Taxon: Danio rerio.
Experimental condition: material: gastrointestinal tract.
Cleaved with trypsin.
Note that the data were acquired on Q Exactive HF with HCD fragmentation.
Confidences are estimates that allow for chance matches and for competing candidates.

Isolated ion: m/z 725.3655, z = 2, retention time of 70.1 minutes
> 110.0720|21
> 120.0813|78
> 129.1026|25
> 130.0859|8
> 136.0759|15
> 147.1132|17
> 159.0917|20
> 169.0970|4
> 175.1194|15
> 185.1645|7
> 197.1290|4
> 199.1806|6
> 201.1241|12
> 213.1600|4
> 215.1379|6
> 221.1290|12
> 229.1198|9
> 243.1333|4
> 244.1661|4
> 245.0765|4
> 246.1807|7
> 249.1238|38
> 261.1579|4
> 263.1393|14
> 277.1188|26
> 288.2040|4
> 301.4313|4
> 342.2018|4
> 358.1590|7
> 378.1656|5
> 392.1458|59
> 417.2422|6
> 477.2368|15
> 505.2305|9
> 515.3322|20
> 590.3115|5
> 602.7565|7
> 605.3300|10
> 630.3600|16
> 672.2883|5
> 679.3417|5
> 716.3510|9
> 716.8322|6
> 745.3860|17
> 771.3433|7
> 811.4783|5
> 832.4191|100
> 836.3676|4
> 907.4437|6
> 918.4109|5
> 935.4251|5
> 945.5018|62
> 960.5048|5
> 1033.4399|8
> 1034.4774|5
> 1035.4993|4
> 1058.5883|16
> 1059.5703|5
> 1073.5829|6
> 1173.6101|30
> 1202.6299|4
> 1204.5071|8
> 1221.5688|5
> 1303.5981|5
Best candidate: FEDLLSDDINIR, probability 99%
Modifications: none
Molecular formula: C63H100N16O23
Calculated mass: 1448.7147 Da
Protein match: Cartilage acidic protein 1a isoform X1 (crtac1a, A0A8M9Q5Y3)
Protein positions: 145-156
Taxon: Danio rerio
Observed mass: 1448.716 Da
Fragment matches:
| m/z | ion |
|---|---|
| 175.12 | y1 |
| 288.20 | y2 |
| 515.33 | y4 |
| 630.36 | y5 |
| 745.39 | y6 |
| 832.42 | y7 |
| 945.50 | y8 |
| 1058.59 | y9 |
| 1173.61 | y10 |
| 277.12 | b2 |
| 392.15 | b3 |
| 505.23 | b4 |
| 249.12 | a2 |
| 477.24 | a4 |
| 201.12 | internal-LS |
| 229.12 | internal-DL |
| 245.08 | internal-ED |
| 342.20 | internal-DLL |
| 358.16 | internal-EDL |
| 120.08 | Imm-F |